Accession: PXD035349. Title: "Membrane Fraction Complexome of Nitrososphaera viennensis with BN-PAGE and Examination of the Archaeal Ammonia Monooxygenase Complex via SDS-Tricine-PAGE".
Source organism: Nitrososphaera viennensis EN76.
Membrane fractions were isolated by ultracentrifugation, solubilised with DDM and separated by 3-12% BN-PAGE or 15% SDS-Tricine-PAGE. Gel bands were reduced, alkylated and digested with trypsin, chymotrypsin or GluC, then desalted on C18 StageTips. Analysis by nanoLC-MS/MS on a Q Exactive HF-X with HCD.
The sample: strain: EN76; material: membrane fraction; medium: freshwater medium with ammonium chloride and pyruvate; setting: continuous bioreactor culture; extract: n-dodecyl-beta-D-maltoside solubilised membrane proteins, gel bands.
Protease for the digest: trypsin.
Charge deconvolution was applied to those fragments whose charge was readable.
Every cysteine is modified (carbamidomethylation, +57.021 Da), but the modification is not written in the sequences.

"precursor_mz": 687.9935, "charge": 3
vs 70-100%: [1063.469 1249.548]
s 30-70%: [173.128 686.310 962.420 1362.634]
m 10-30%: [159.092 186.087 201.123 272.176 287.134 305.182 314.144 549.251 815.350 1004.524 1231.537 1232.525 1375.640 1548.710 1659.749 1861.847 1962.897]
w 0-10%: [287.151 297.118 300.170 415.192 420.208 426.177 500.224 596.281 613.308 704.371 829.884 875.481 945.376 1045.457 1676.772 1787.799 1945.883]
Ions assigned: y3 +GTK = 305.182 | y4 +D = 420.208 | y5 +E = 549.251 | y6 +H = 686.310 | y7 +E = 815.350 | y8 +F = 962.420 | y9 +T = 1063.469 | y10 +W = 1249.548 | y11 +L = 1362.634 | y12 +W = 1548.710 | y13 +Q = 1676.772 | y15 +GQ = 1861.847 | y16 +T = 1962.897 | b2 +VT = 201.123 | y9-H2O = 1045.457 | y10-H2O = 1231.537 | y10-NH3 = 1232.525 | y13-NH3 = 1659.749 | y13-H2O 2+ = 829.884 | y14-NH3 = 1787.799 | y16-NH3 = 1945.883 | a2 = 173.128 | GQ internal = 186.087 | WL-CO internal = 272.176 | TGQ internal = 287.134 | WL internal = 300.170 | GQQ internal = 314.144 | TGQQ internal = 415.192 | GQQW internal = 500.224 | Imm-W = 159.092
Putative peptide: VTGQQWLWTFEHEDGTK
Probability: 99%
Mods: none
Chemical formula: C94H132N24O29
Calculated mass: 2060.9592 Da
Precursor mass error: -0.3 ppm
Backbone bonds with an ion: 13 of 16
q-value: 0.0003
Protein: Putative heme-copper oxidase subunit II (coxB, A0A060HPG5)
Residues: 44-60
Taxon: Nitrososphaera viennensis
Measured neutral mass: 2060.959 Da
Residues the ladder does not order: G3-Q4, G15-K17